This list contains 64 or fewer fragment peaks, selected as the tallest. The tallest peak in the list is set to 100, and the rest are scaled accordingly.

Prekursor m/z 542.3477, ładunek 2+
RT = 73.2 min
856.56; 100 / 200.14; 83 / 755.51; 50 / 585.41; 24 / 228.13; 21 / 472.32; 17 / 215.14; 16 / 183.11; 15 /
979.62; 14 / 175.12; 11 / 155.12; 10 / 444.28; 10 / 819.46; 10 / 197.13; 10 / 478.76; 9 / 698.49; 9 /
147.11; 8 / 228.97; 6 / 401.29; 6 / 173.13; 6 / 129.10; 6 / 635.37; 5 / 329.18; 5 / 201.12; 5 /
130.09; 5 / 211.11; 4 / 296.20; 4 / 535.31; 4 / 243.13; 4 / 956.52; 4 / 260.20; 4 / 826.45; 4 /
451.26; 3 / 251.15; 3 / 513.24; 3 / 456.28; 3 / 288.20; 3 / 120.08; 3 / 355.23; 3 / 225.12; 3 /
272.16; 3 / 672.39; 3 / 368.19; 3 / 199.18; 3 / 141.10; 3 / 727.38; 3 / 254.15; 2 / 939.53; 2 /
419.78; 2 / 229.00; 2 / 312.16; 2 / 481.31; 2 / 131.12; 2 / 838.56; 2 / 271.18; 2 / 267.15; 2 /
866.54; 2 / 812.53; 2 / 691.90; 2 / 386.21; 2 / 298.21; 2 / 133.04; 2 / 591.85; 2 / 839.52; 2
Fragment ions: y1 +R (175.12), y2 +L (288.20), y3 +I (401.29), y4 +A (472.32), y5 +L (585.41), y6 +L (698.49), y7 +G (755.51), y8 +T (856.56), b2 +NL (228.13), b3 +T (329.18), b4 +G (386.21), y2-17 (271.18), y8-18(2+) (419.78), b2-17 (211.11), b3-17 (312.16), b4-18 (368.19), a2 (200.14), int(LT-18) (197.13), int(LT) (215.14), int(LTG-18) (254.15), int(LTG) (272.16), int(LLA) (298.21), int(GLLA) (355.23)
Candidate peptides:
- NLTGLLAILR, probability 70%
- NLTGILAILR, probability 25%
The I/L forms fit the peaks equally well.

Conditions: Sample details: organism: Metallosphaera javensis and Candidatus Micrarchaeota ARM-1; material: whole cells; treatment: co-culture with symbiont ARM-1. Digestion enzyme: trypsin. Setup: Orbitrap Exploris 480, HCD.